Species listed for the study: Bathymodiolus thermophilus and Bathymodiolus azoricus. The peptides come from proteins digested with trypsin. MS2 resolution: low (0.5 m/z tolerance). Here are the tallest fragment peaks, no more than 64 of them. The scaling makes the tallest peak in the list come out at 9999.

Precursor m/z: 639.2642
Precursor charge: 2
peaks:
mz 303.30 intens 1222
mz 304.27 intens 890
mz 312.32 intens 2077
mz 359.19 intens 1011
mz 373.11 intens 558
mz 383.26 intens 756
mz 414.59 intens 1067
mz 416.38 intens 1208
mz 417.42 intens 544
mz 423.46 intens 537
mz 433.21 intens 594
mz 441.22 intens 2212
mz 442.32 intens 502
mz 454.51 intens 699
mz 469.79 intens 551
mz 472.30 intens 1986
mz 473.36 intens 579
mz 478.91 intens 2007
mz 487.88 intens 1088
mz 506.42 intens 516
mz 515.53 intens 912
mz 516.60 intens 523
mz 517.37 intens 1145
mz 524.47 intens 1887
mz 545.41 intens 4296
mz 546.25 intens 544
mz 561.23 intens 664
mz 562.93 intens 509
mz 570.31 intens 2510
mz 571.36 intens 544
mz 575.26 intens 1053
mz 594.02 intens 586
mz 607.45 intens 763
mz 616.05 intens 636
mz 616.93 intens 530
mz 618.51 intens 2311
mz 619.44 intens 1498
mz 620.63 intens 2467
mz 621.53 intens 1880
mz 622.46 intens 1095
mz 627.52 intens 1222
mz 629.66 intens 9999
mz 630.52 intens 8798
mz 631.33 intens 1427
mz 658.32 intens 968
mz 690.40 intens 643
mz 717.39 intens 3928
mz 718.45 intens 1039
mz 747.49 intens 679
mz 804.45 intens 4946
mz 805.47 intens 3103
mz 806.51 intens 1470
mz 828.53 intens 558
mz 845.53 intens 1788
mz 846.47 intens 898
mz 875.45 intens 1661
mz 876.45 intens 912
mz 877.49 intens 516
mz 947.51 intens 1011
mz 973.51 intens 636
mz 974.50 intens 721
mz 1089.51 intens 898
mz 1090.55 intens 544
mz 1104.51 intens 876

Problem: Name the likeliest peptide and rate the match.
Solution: {"GMDEQFEEHR": "confident"}

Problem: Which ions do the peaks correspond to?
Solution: 312.32 y2, 441.22 y3, 570.31 y4, 717.39 y5, 359.19 y5(2+), 845.53 y6, 974.50 y7, 487.88 y7(2+), 1089.51 y8, 545.41 y8(2+), 433.21 b4, 561.23 b5, 690.40 b6-18, 442.32 y3 iso1, 571.36 y4 iso1, 718.45 y5 iso1, 846.47 y6 iso1, 1090.55 y8 iso1

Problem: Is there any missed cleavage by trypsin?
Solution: Missed sites: 0.

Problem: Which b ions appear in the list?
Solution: b4 and b5.

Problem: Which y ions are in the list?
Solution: y2, y3, y4, y5, y6, y7 and y8.

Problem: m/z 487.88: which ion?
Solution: m/z 487.88 is due to y7(2+), that is, the last 7 residues (EQFEEHR), charge 2+.